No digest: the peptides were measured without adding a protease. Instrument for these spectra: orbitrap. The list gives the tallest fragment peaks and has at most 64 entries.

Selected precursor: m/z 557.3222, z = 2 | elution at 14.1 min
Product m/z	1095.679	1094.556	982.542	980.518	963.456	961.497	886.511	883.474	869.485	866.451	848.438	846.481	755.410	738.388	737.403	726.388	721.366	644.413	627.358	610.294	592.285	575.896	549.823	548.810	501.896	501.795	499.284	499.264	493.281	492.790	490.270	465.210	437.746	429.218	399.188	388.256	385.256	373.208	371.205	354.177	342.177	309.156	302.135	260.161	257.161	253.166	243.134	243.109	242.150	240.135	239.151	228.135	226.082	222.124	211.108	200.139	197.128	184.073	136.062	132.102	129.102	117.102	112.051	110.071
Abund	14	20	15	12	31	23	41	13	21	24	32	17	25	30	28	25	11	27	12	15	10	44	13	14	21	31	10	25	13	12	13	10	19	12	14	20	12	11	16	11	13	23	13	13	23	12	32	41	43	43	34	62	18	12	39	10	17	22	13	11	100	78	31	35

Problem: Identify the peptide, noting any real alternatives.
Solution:
  VQNQKQKQL - 99%

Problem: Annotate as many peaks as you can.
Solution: y1 = 132.10, a2 = 200.14, b2-NH3 = 211.11, b2 = 228.14, y2-H2O = 242.15, y2-NH3 = 243.13, y2 = 260.16, b3 = 342.18, internal-NQK = 371.21, internal-KQK = 385.26, y3 = 388.26, internal-QNQK = 499.26, y4-NH3 = 499.28, precursor-NH3^2 = 548.81, y5 = 644.41, b6 = 726.39, y7-NH3 = 869.49, y7 = 886.51, b8 = 982.54

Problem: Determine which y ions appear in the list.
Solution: y1, y2, y3, y5 and y7.

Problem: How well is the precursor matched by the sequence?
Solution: Error -0.3 ppm vs. calculated m/z 557.3224.